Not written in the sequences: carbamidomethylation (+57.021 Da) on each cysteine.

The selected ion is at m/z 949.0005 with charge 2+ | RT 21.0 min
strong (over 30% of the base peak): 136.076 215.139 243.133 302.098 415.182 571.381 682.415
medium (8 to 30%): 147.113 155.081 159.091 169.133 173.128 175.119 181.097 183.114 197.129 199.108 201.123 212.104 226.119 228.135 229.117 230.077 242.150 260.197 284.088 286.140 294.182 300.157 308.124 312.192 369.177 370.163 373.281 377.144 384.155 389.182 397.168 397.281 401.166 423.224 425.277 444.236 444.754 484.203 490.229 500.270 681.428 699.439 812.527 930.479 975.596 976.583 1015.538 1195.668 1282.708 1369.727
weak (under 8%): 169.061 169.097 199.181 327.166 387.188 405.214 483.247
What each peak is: y1 (147.11) | y2 (260.20) | y3 (373.28) | y5 (571.38) | y6 (699.44) | y7 (812.53) | y8 (975.60) | y10 (1195.67) | y11 (1282.71) | y12 (1369.73) | b2 (243.13) | b3 (300.16) | b4 (415.18) | y6-H2O (681.43) | y6-NH3 (682.42) | b4-H2O (397.17) | a2 (215.14) | a4 (387.19) | int LS-CO (173.13) | int PT-H2O (181.10) | int LS-H2O (183.11) | int PT (199.11) | int LS (201.12) | int QP (226.12) | int DL (229.12) | int IQ (242.15) | int EGD-H2O (284.09) | int GDL (286.14) | int PTL-H2O (294.18) | int EGD (302.10) | int SGY (308.12) | int PTL (312.19) | int QPT (327.17) | int GYY (384.16) | int YIQ (405.21) | int PTLL (425.28) | imm(Y) (136.08)
Call: LEGDLSSGYYIQPTLLK
Assignment confidence: 99%
Alternative assignments: -
Formula: C87H137N19O28
Matched intensity: 72%
Bond coverage: 13 of 16
Measured neutral mass: 1895.986 Da
Residues whose order the peaks leave open: L1-E2, G8-Y9, P13-T14

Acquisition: Digestion: trypsin. Acquisition details: instrument Q Exactive, fragmentation HCD.